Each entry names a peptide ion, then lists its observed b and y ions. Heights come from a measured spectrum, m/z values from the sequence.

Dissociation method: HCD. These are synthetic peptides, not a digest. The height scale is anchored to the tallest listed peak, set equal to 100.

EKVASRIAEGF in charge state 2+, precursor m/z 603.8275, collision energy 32
| 166.086 | 28 | (y1)
| 223.108 | 23 | (y2)
| 258.145 | 9 | (b2)
| 352.150 | 2 | (y3)
| 357.213 | 21 | (b3)
| 428.250 | 4 | (b4)
| 492.777 | 3 | (b9++)
| 521.288 | 3 | (b10++)
| 539.306 | 9 | (y10++)
| 671.383 | 3 | (b6)
| 692.373 | 5 | (y6)
| 779.405 | 28 | (y7)
| 850.442 | 93 | (y8)
| 855.505 | 6 | (b8)
| 949.510 | 100 | (y9)
| 984.547 | 5 | (b9)
| 1041.569 | 3 | (b10)

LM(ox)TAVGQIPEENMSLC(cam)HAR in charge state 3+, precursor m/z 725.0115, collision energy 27
| 175.119 | 9 | (y1)
| 246.156 | 10 | (y2)
| 261.127 | 30 | (b2)
| 362.174 | 13 | (b3)
| 383.215 | 6 | (y3)
| 433.212 | 13 | (b4)
| 532.280 | 13 | (b5)
| 543.246 | 13 | (y4)
| 559.247 | 7 | (y9++)
| 623.769 | 6 | (y10++)
| 656.330 | 7 | (y5)
| 672.295 | 100 | (y11++)
| 717.360 | 10 | (b7)
| 728.837 | 10 | (y12++)
| 743.362 | 21 | (y6)
| 821.377 | 31 | (y14++)
| 870.911 | 20 | (y15++)
| 874.402 | 13 | (y7)
| 906.430 | 9 | (y16++)
| 956.954 | 26 | (y17++)
| 988.445 | 14 | (y8)
| 1117.488 | 10 | (y9)
| 1246.530 | 6 | (y10)
| 1343.583 | 71 | (y11)

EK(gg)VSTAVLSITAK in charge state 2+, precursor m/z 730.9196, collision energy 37
| 147.113 | 41 | (y1)
| 218.150 | 41 | (y2)
| 319.198 | 100 | (y3)
| 372.188 | 62 | (b2)
| 432.282 | 40 | (y4)
| 471.256 | 45 | (b3)
| 519.314 | 88 | (y5)
| 558.288 | 3 | (b4)
| 622.348 | 4 | (b11++)
| 632.398 | 60 | (y6)
| 659.336 | 2 | (b5)
| 730.373 | 12 | (b6)
| 731.466 | 34 | (y7)
| 802.503 | 37 | (y8)
| 829.441 | 8 | (b7)
| 903.551 | 33 | (y9)
| 990.583 | 96 | (y10)
| 1029.557 | 3 | (b9)
| 1089.651 | 53 | (y11)

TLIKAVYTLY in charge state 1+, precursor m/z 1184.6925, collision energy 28
| 215.139 | 27 | (b2)
| 328.223 | 23 | (b3)
| 456.318 | 17 | (b4)
| 527.355 | 83 | (b5)
| 626.424 | 100 | (b6)
| 789.487 | 74 | (b7)
| 857.477 | 18 | (y7)
| 890.535 | 47 | (b8)
| 970.561 | 7 | (y8)
| 1003.619 | 82 | (b9)

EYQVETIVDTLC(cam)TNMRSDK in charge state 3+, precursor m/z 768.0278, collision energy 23
| 293.113 | 6 | (b2)
| 421.172 | 8 | (b3)
| 520.240 | 4 | (b4)
| 670.800 | 8 | (y11++)
| 720.334 | 23 | (y12++)
| 776.877 | 17 | (y13++)
| 827.400 | 50 | (y14++)
| 891.922 | 100 | (y15++)
| 941.456 | 60 | (y16++)
| 1005.485 | 25 | (y17++)

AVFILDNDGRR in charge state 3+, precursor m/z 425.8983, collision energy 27
| 171.113 | 10 | (b2)
| 175.119 | 3 | (y1)
| 194.624 | 3 | (y3++)
| 309.159 | 14 | (y5++)
| 318.181 | 2 | (b3)
| 366.673 | 5 | (y6++)
| 388.242 | 3 | (y3)
| 423.215 | 32 | (y7++)
| 479.757 | 26 | (y8++)
| 553.291 | 100 | (y9++)
| 602.825 | 3 | (y10++)

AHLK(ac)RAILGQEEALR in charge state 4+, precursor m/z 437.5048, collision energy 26
| 175.119 | 35 | (y1)
| 180.124 | 4 | (y3++)
| 209.103 | 29 | (b2)
| 288.203 | 36 | (y2)
| 322.187 | 8 | (b3)
| 324.701 | 3 | (b5++)
| 359.240 | 100 | (y3)
| 360.219 | 40 | (b6++)
| 416.761 | 86 | (b7++)
| 473.303 | 66 | (b8++)
| 488.283 | 78 | (y4)
| 492.293 | 3 | (b4)
| 501.814 | 74 | (b9++)
| 565.843 | 58 | (b10++)
| 617.325 | 40 | (y5)
| 630.365 | 27 | (b11++)
| 694.886 | 4 | (b12++)
| 719.431 | 7 | (b6)
| 832.515 | 15 | (b7)
| 945.599 | 6 | (b8)
| 1002.621 | 8 | (b9)
| 1130.679 | 1 | (b10)

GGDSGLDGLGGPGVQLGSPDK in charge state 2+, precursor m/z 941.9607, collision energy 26
| 147.113 | 3 | (y1)
| 230.077 | 2 | (b3)
| 262.140 | 2 | (y2)
| 317.109 | 4 | (b4)
| 359.193 | 35 | (y3)
| 374.131 | 6 | (b5)
| 446.225 | 11 | (y4)
| 487.215 | 14 | (b6)
| 503.246 | 27 | (y5)
| 602.242 | 19 | (b7)
| 616.330 | 19 | (y6)
| 659.263 | 8 | (b8)
| 744.389 | 28 | (y7)
| 772.347 | 33 | (b9)
| 783.910 | 4 | (y17++)
| 827.426 | 5 | (y18++)
| 829.369 | 11 | (b10)
| 843.457 | 3 | (y8)
| 884.939 | 2 | (y19++)
| 886.390 | 11 | (b11)
| 900.479 | 3 | (y9)
| 997.531 | 36 | (y10)
| 1040.464 | 1 | (b13)
| 1054.553 | 38 | (y11)
| 1111.574 | 100 | (y12)
| 1139.533 | 8 | (b14)
| 1224.658 | 11 | (y13)
| 1267.591 | 4 | (b15)
| 1281.680 | 28 | (y14)
| 1380.675 | 5 | (b16)
| 1396.707 | 23 | (y15)
| 1437.697 | 2 | (b17)
| 1509.791 | 2 | (y16)
| 1524.729 | 4 | (b18)

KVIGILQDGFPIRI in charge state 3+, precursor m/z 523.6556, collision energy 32
| 132.102 | 14 | (y1)
| 228.171 | 2 | (b2)
| 249.674 | 29 | (y4++)
| 288.203 | 5 | (y2)
| 323.208 | 2 | (y5++)
| 341.255 | 7 | (b3)
| 398.276 | 4 | (b4)
| 401.287 | 6 | (y3)
| 462.779 | 1 | (b9++)
| 473.261 | 2 | (y8++)
| 498.340 | 100 | (y4)
| 511.360 | 32 | (b5)
| 529.803 | 1 | (y9++)
| 624.444 | 15 | (b6)
| 645.408 | 9 | (y5)
| 702.430 | 19 | (y6)
| 752.503 | 3 | (b7)
| 817.457 | 24 | (y7)
| 867.530 | 2 | (b8)
| 924.551 | 11 | (b9)
| 945.515 | 5 | (y8)
| 1071.620 | 2 | (b10)

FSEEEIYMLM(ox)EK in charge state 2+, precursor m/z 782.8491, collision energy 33
| 147.113 | 44 | (y1)
| 235.108 | 31 | (b2)
| 276.155 | 21 | (y2)
| 364.150 | 15 | (b3)
| 423.191 | 82 | (y3)
| 493.193 | 13 | (b4)
| 536.275 | 65 | (y4)
| 622.235 | 10 | (b5)
| 667.315 | 55 | (y5)
| 830.379 | 100 | (y6)
| 943.463 | 25 | (y7)
| 1072.505 | 23 | (y8)
| 1201.548 | 24 | (y9)
| 1330.591 | 9 | (y10)

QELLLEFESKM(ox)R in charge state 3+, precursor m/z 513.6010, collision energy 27
| 175.119 | 2 | (y1)
| 258.108 | 7 | (b2)
| 269.144 | 6 | (y4++)
| 322.154 | 2 | (y2)
| 333.666 | 2 | (y5++)
| 371.193 | 2 | (b3)
| 407.200 | 24 | (y6++)
| 450.249 | 3 | (y3)
| 471.721 | 37 | (y7++)
| 484.277 | 1 | (b4)
| 528.263 | 100 | (y8++)
| 537.281 | 12 | (y4)
| 584.805 | 48 | (y9++)
| 641.347 | 30 | (y10++)
| 666.324 | 8 | (y5)
| 705.869 | 6 | (y11++)
| 813.392 | 8 | (y6)
| 942.435 | 4 | (y7)
| 1055.519 | 2 | (y8)